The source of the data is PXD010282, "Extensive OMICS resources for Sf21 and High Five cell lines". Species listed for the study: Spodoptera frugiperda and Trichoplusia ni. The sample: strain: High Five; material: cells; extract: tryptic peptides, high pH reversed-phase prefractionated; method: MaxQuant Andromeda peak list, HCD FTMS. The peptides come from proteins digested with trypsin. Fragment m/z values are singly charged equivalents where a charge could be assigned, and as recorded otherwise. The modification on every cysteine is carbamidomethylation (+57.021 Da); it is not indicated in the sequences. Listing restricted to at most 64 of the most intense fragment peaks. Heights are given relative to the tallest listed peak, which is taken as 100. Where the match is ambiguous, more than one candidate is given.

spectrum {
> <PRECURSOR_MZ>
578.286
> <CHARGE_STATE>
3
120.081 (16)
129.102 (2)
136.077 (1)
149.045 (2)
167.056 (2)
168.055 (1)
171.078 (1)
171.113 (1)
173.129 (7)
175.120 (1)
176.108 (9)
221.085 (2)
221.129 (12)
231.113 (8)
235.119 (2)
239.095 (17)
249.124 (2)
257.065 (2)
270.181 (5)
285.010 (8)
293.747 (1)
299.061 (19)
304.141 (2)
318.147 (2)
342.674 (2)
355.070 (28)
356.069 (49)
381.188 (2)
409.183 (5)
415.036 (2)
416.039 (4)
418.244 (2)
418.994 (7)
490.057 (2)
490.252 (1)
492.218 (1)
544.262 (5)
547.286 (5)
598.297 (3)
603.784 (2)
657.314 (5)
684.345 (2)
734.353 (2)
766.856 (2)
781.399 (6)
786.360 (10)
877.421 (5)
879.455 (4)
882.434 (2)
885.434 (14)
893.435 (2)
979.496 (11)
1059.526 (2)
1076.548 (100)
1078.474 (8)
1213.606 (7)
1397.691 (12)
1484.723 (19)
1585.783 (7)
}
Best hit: FTSPSHPPTPHEGVSR
Confidence: secure, 99%
Modified residues: none; Molecular formula: C76H113N23O24; Calculated monoisotopic mass: 1731.8329 Da; Intensity explained: 50%; Bond coverage: 12 of 15; Organism: Trichoplusia ni; Observed mass: 1731.836 Da; Termini: one end was not made by the enzyme; Order not shown by the fragments: P4-S5, G13-S15
Fragment assignments: y1+ +R = 175.120, y4+ +GVS = 418.244, y5+ +E = 547.286, y6+ +H = 684.345, y6++ = 342.674, y7+ +P = 781.399, y8+ +T = 882.434, y9+ +P = 979.496, y9++ = 490.252, y10+ +P = 1076.548, y11+ +H = 1213.606, y13+ +PS = 1397.691, y14+ +S = 1484.723, y15+ +T = 1585.783, b2+ +FT = 249.124, y10-NH3+ = 1059.526, y11-H2O++ = 598.297, y14-NH3++ = 734.353, b2-H2O+ = 231.113, b3-H2O+ = 318.147, a2+ = 221.129, internal-HP = 235.119, internal-SPSH = 409.183, F immonium = 120.081